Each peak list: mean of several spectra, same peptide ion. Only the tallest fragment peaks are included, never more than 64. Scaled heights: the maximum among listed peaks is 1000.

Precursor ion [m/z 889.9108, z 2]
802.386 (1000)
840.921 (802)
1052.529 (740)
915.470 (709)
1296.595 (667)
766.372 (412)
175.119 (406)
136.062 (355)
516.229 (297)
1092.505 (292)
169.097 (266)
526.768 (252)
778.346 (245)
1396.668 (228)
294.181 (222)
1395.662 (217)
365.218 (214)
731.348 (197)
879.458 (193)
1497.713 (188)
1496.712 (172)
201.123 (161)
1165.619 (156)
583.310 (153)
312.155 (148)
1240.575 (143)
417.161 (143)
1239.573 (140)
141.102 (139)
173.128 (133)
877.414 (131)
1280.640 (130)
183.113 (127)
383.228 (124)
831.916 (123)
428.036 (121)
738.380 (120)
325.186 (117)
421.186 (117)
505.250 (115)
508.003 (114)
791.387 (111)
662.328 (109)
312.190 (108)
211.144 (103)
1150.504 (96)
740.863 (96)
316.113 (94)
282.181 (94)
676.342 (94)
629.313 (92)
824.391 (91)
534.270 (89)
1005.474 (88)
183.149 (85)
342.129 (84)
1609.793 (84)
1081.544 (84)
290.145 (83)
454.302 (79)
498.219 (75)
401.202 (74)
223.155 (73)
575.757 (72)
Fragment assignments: 802.386 (y7-H3PO4) | 840.921 (p-H3PO4++) | 1052.529 (y9-H3PO4) | 915.470 (y8-H3PO4) | 766.372 (b7) | 175.119 (y1) | 516.229 (b5) | 526.768 (y9-H3PO4++) | 731.348 (y6-H3PO4) | 879.458 (b8) | 201.123 (b2) | 1165.619 (y10-H3PO4) | 583.310 (y10-H3PO4++) | 312.155 (b3-H2O) | 417.161 (TEAD internal) | 173.128 (a2) | 1280.640 (y11-H3PO4) | 183.113 (b2-H2O) | 738.380 (a7) | 421.186 (y3) | 791.387 (y14-H3PO4++) | 662.328 (y5) | 1150.504 (y9) | 740.863 (y13-H3PO4++) | 316.113 (EAD internal) | 676.342 (y12-H3PO4++) | 629.313 (b6) | 534.270 (y4) | 290.145 (y2) | 498.219 (b5-H2O) | 401.202 (b4) | 575.757 (y9++)
Assignment: VTEADIHIAS(+79.97)QLMDR [very strong, 99%]
PTMs: phosphorylation on S10; Molecular formula: C71H120N21O28PS; Monoisotopic mass: 1777.8070 Da; Share of listed intensity explained: 59%; Cleavages seen: 11 of 14; Source protein: Co-chaperone protein DjlA (djlA, P31680); Species: Escherichia coli

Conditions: Species sampled: Escherichia coli. Which fragmentation method? HCD.